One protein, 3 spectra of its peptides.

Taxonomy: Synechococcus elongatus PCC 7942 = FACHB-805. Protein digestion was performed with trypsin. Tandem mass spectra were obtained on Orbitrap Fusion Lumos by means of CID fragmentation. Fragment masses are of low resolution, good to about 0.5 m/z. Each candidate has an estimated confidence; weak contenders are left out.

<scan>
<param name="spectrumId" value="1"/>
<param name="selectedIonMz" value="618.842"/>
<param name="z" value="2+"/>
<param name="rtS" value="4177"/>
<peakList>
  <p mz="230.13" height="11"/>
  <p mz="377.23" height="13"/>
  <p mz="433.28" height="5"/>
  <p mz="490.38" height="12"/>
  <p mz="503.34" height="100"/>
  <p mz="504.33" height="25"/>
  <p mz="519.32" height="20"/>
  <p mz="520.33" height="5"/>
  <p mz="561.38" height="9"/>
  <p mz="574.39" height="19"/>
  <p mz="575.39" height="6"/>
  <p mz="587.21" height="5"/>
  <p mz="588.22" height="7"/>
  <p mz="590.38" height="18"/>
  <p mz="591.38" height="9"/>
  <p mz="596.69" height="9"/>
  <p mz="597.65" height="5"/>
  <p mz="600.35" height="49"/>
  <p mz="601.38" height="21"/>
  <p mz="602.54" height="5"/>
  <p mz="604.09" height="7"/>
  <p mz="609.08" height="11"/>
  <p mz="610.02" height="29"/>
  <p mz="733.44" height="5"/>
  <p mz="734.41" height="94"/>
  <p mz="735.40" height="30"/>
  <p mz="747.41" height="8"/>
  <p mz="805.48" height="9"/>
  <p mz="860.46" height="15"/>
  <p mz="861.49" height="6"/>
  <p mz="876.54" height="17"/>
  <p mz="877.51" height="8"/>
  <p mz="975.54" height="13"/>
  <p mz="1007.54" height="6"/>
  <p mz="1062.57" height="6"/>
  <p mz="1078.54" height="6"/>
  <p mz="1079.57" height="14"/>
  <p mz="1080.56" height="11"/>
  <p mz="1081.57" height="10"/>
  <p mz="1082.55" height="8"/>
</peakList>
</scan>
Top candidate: [TMT6plex]-FLEDAAVSR
Chance of being right: 0.99
Lower-ranked matches: none found
Matched peaks: 503.34: y5+ | 734.41: b4+ | 600.35: y6-H2O+ | 735.40: b4+ M+1 | 610.02: parent-H2O++ | 504.33: y5+ M+1 | 876.54: b6+ | 860.46: y8+ | 377.23: b1+ | 975.54: b7+ | 490.38: b2+ | 805.48: b5+ | 877.51: b6+ M+1 | 747.41: y7+ | 1062.57: b8+ | 861.49: y8+ M+1

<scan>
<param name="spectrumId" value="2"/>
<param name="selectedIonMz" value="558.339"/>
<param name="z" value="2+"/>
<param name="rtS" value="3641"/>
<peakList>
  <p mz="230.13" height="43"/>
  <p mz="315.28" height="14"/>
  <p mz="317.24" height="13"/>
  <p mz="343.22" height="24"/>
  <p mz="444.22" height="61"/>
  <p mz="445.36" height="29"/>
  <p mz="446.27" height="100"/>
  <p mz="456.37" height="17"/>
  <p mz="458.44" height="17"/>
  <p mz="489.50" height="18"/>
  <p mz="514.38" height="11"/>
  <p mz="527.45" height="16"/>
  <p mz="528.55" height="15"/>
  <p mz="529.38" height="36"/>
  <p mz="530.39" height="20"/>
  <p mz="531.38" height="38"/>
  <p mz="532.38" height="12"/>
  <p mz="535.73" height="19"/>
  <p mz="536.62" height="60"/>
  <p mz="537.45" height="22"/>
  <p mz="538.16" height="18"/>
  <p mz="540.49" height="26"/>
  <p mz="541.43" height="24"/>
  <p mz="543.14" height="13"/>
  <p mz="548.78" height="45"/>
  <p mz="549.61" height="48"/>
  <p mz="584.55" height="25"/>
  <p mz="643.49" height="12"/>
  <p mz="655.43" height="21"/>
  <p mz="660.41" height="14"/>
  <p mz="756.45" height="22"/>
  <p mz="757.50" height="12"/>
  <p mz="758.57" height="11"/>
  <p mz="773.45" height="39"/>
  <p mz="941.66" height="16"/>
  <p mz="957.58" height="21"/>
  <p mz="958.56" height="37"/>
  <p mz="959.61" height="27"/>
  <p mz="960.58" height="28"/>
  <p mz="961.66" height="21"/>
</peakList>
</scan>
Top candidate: [TMT6plex]-LLQATGQR
Chance of being right: 0.99
Lower-ranked matches: none found
Matched peaks: 444.22: y4-NH3+ | 549.61: parent-H2O++ | 773.45: y7+ | 584.55: b3+ | 343.22: b1+ | 756.45: b5+ | 655.43: b4+ | 456.37: b2+ | 941.66: b7+ | 315.28: a1+ | 660.41: y6+ | 757.50: b5+ M+1

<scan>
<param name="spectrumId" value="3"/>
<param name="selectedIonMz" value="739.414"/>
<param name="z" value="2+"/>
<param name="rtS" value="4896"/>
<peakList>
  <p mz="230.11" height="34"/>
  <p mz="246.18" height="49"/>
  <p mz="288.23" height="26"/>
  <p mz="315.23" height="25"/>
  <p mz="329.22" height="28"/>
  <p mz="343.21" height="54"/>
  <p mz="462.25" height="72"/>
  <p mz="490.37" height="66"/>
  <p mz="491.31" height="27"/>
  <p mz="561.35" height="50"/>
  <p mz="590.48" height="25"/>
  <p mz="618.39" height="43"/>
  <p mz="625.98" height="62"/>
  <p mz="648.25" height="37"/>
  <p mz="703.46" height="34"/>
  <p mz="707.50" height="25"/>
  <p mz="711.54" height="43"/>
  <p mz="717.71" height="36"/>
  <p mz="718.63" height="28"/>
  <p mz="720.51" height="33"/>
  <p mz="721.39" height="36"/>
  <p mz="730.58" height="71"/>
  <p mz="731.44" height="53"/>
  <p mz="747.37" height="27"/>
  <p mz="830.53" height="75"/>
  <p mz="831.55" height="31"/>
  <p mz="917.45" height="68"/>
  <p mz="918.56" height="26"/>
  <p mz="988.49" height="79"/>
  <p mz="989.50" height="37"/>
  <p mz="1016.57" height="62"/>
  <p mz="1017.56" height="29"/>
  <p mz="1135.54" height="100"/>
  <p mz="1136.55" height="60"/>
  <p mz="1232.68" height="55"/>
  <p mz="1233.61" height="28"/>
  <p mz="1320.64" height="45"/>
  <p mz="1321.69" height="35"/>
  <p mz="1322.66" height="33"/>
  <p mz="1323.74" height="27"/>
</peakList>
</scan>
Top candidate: [TMT6plex]-LFAGLVGESEAR
Chance of being right: 0.99
Lower-ranked matches: none found
Matched peaks: 1135.54: y11+ | 988.49: y10+ | 830.53: b6+ | 462.25: y4+ | 730.58: parent-H2O++ | 917.45: y9+ | 490.37: b2+ | 1016.57: b8+ | 1136.55: y11+ M+1 | 1232.68: b10+ | 343.21: b1+ | 561.35: b3+ | 246.18: y2+ | 618.39: b4+ | 989.50: y10+ M+1 | 648.25: y6+ | 703.46: a5+ | 831.55: b6+ M+1 | 1017.56: b8+ M+1 | 1233.61: b10+ M+1 | 491.31: b2+ M+1 | 747.37: y7+ | 918.56: y9+ M+1 | 315.23: a1+ | 590.48: a4+

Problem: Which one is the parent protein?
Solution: Uncharacterized AAA domain-containing protein ycf46 (Synpcc7942_1620, Q31MR9).

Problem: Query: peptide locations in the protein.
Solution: FLEDAAVSR (94-102), LLQATGQR (155-162), LFAGLVGESEAR (296-307).

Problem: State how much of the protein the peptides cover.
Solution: The covered part amounts to 29 of 501 residues (6%).